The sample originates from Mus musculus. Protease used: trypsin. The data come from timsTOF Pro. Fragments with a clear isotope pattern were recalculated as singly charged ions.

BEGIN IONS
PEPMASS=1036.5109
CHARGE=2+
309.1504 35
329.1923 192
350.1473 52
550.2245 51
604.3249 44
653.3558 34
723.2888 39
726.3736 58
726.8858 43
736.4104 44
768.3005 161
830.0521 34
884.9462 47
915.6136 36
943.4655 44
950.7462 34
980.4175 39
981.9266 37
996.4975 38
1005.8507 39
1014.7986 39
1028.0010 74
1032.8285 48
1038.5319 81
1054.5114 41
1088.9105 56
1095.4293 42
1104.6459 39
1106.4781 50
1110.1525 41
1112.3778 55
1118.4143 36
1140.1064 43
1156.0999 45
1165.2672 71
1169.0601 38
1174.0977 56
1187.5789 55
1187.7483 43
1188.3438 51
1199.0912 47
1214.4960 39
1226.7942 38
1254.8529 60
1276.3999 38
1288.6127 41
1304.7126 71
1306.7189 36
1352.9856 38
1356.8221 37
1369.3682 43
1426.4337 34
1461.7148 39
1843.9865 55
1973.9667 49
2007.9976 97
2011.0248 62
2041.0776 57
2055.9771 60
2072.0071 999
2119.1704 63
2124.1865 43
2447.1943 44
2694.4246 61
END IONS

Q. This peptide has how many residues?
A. 17 amino acid residues.

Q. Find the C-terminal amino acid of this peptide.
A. Arginine (R)

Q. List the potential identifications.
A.
* WYAEAM[Oxidation]PFPLNFFLPGR (confidence 99%)

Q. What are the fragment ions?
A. y3 = 329.1923; b2 = 350.1473; b4 = 550.2245; y10++ = 604.3249; y12++ = 726.3736; y6 = 736.4104; b6 = 768.3005; y16++ = 943.4655; precursor-NH3++ = 1028.0010; y11 = 1304.7126; precursor = 2072.0071

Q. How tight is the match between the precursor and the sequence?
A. Calculation gives m/z 1036.5086, hence an error of +2.2 ppm.

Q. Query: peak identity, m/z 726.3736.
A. The signal at m/z 726.3736 is annotated y12++: the last 12 residues (MPFPLNFFLPGR), charge 2+.

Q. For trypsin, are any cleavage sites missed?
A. It has none.

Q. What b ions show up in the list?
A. b2, b4 and b6.